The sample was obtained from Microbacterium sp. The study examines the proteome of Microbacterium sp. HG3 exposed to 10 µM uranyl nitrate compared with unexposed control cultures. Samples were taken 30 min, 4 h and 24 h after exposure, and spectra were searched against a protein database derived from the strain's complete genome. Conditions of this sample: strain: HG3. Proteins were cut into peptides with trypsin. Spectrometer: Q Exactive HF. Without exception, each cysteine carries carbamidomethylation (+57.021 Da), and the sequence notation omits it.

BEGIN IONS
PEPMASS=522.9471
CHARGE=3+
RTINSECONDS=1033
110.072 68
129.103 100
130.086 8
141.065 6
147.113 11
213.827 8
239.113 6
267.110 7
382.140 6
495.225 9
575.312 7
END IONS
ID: HEDLKLANATGVGNK
Match confidence: leaning, 65%
Other candidates: HEDIKLANATGVGNK, doubtful, 25%
Mass alone cannot separate the I and L versions.
Neutral mass: 1565.819 Da
Assignments under the best match: 110.072 immonium H, 129.103 y(1)-18, 130.086 y(1)-17, 147.113 y(1), 239.113 a(2), 267.110 b(2), 382.140 b(3), 495.225 b(4), 575.312 y(6)